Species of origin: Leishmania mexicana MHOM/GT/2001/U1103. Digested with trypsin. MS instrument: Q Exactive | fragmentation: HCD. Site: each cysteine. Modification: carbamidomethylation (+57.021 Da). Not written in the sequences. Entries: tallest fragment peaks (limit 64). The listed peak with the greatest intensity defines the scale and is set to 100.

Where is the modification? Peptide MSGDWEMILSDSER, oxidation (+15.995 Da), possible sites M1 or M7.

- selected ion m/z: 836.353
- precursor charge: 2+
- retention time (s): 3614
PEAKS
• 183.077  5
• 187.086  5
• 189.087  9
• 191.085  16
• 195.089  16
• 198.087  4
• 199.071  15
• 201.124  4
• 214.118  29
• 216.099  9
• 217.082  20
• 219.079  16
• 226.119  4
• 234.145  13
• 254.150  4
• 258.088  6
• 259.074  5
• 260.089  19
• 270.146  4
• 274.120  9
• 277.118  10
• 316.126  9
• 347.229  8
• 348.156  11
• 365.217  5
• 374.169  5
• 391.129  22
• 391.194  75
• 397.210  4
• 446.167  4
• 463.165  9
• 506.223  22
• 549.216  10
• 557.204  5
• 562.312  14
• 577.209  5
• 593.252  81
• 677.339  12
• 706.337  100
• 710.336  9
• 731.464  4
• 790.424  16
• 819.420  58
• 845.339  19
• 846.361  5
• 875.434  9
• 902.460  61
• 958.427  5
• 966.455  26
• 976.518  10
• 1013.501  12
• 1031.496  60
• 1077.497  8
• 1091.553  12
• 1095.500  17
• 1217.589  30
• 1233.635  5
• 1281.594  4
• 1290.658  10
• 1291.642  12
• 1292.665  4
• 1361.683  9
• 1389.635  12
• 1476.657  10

The position is M7, as in MSGDWEM(+15.99)ILSDSER. Compatible with b4 at 391.129, y8 at 966.455 and y9 at 1095.500: M7. Not compatible: M1.

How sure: 99%
Interpreted peaks: 189.087 internal-SE-CO, 191.085 a2, 199.071 internal-SE-H2O, 201.124 internal-LS, 217.082 internal-SE, 219.079 b2, 258.088 b3-H2O, 260.089 internal-SGD, 374.169 y3-NH3, 391.129 b4, 391.194 y3, 446.167 internal-SGDW, 463.165 internal-WEM(+15.99), 506.223 y4, 549.216 a5, 577.209 b5, 593.252 y5, 706.337 y6, 819.420 y7, 902.460 y8-CH4SO, 966.455 y8, 1031.496 y9-CH4SO, 1077.497 y9-H2O, 1095.500 y9, 1389.635 y12-CH4SO, 1476.657 y13-CH4SO